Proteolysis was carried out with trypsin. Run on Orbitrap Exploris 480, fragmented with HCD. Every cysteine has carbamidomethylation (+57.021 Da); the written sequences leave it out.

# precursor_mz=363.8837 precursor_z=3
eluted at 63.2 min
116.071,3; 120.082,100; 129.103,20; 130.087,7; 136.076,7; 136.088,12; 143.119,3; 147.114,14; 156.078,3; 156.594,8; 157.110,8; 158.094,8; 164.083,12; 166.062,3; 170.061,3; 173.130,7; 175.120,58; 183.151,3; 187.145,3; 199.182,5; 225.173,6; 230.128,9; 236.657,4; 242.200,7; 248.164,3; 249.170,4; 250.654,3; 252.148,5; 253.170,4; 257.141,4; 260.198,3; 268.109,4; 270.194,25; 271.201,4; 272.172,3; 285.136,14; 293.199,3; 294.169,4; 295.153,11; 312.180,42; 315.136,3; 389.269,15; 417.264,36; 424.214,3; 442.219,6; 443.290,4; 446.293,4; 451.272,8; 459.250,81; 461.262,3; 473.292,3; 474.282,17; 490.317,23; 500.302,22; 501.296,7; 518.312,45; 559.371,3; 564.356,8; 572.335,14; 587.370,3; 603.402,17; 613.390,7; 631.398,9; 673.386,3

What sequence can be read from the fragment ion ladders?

A precursor at m/z 363.8837 with charge 3+ means a neutral mass of 1088.629 Da.

y-ion series, C-terminus onward, starting at 19.018 (water plus a proton):
y1 175.120: +156.102 = R
y2 312.180: +137.060 = H
y3 459.250: +147.070 = F
y4 572.335: +113.085 = L/I
y5 673.386: +101.051 = T
From the final y ion to the whole peptide (MH+): 416.25 = residues not identified by this step

b-ion series, N-terminus onward, starting at 1.007 (a proton):
b2 270.194: +269.187 = a gap that could be L/I + R
b3 417.264: +147.070 = F
b4 518.312: +101.048 = T
b5 631.398: +113.086 = L/I
Between the last b ion and the whole peptide (MH+ - H2O): 440.23 = residues not identified by this step

Reading, N- to C-terminus: <269.187>FTLFHR (unresolved stretches are given as masses). I and L are not distinguished.

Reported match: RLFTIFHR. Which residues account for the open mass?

The gap of 269.187 is RL, calculated 269.185.
The whole peptide comes to 1088.624 Da, against 1088.629 measured.

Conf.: high, 99%
Fragment matches: 120.082 = imm F, 156.594 = y2^2, 157.110 = y1-H2O, 158.094 = y1-NH3, 175.120 = y1, 230.128 = y3^2, 242.200 = a2, 250.654 = b4-H2O^2, 253.170 = b2-NH3, 257.141 = internal FH-CO, 270.194 = b2, 285.136 = internal FH, 294.169 = y2-H2O, 295.153 = y2-NH3, 312.180 = y2, 389.269 = a3, 417.264 = b3, 442.219 = y3-NH3, 459.250 = y3, 490.317 = a4, 500.302 = b4-H2O, 518.312 = b4, 572.335 = y4, 603.402 = a5, 613.390 = b5-H2O, 631.398 = b5, 673.386 = y5